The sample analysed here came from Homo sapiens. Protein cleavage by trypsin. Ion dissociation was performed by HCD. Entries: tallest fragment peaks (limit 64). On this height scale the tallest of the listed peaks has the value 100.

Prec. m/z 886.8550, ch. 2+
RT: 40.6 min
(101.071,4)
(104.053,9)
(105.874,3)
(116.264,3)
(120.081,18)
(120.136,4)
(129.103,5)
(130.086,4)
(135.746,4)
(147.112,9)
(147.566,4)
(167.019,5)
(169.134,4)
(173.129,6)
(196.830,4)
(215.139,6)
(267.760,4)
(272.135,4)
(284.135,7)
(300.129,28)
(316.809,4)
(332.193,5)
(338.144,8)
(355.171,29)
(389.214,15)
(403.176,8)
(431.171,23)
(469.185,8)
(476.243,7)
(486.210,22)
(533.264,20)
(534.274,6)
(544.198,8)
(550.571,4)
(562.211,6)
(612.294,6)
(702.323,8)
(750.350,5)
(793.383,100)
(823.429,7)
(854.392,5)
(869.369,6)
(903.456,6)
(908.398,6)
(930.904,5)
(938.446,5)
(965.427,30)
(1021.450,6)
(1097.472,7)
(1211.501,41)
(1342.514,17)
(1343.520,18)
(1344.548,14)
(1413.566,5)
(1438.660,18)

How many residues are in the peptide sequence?
A total of 19 residues.

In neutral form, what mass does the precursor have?
1771.695 Da = 2 × (m/z − 1.00728).

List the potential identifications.
MGGGGAMN[Deamidated]MGDPYGSGGQK (confidence 0.99)

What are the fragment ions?
- Imm-Q, 101.071
- Imm-M, 104.053
- y1-H2O, 129.103
- y1-NH3, 130.086
- y1, 147.112
- y3, 332.193
- y4, 389.214
- a6, 403.176
- b6, 431.171
- y5, 476.243
- y6, 533.264
- b7-H2O, 544.198
- b7, 562.211
- y8, 793.383
- y9, 908.398
- y10, 965.427
- y12, 1211.501
- y13, 1342.514
- y13+i, 1343.520
- y14, 1413.566

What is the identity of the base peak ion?
For m/z 793.383, the assignment is y8: the last 8 residues (PYGSGGQK), charge 1+.